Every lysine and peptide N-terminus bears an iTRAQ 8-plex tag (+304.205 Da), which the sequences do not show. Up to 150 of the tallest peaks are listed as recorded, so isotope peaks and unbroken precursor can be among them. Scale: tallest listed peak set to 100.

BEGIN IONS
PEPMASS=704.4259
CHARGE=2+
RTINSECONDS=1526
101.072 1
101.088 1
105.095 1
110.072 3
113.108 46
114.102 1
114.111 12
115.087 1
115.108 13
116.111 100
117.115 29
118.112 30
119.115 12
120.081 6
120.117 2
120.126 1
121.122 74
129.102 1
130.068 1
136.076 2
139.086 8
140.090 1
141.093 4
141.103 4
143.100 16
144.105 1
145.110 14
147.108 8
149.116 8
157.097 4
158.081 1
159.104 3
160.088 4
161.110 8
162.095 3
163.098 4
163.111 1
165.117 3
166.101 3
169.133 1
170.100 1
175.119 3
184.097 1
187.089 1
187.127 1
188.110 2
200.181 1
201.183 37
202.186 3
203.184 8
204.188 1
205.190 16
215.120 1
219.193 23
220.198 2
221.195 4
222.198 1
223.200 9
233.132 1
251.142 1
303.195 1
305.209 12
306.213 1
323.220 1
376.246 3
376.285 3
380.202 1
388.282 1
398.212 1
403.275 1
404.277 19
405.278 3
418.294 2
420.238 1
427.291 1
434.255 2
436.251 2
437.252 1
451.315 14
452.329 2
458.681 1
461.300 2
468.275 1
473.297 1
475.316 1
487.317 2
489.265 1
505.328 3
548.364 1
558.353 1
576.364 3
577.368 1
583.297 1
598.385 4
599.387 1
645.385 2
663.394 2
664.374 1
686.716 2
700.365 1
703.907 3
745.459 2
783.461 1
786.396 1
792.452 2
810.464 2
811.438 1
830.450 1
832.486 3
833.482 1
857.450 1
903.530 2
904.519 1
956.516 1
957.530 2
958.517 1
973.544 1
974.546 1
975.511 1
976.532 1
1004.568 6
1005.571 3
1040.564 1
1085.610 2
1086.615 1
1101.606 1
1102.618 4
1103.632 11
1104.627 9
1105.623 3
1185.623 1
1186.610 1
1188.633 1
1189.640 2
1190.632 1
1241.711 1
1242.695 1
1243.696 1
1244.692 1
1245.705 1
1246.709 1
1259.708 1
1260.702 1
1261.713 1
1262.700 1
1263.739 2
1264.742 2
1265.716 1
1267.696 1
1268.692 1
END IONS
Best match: VTASFFK (99%)
Modified residues: only the fixed ones | Formula: C53[13C]14H106N14[15N]2O16 | Monoisotopic mass: 1406.8383 Da | Precursor mass error: -0.8 ppm | Share of listed intensity explained: 56% | Bonds covered: 6 of 6 | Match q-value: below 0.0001 | Protein match: Cytochrome b-c1 complex subunit 8 (A0A3Q1FU21) | Location: 42-48 | Observed mass: 1406.837 Da | Stretches of unproven order: none
Fragment matches:
reporter ion 113.11
reporter ion 114.10
reporter ion 114.11
reporter ion 115.11
reporter ion 116.11
reporter ion 117.12
reporter ion 118.11
reporter ion 119.12
reporter ion 120.12
reporter ion 121.12
intact tag 305.21
intact tag M+1 306.21
a1 376.29
b1 404.28
b1 M+1 405.28
y1 451.32
b2-H2O 487.32
b2 505.33
a3 548.36
b3-H2O 558.35
b3 576.36
b3 M+1 577.37
y2 598.39
y2 M+1 599.39
b4-H2O 645.39
b4 663.39
y3 745.46
b5-H2O 792.45
b5 810.46
y4 832.49
y4 M+1 833.48
y5 903.53
b6 957.53
y6 1004.57
y6 M+1 1005.57

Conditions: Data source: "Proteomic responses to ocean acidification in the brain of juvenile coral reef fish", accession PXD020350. The biological source of the sample is Acanthochromis polyacanthus. The sample: material: whole brain; time: juvenile, 5 weeks old; extract: protein, tryptic peptides, SCX fractionated; mixed channels: control and elevated CO2 (short-term, long-term, inter-generational) for sensitive and tolerant parental phenotypes. Proteolysis was carried out with trypsin. Instrument for these spectra: Q Exactive HF.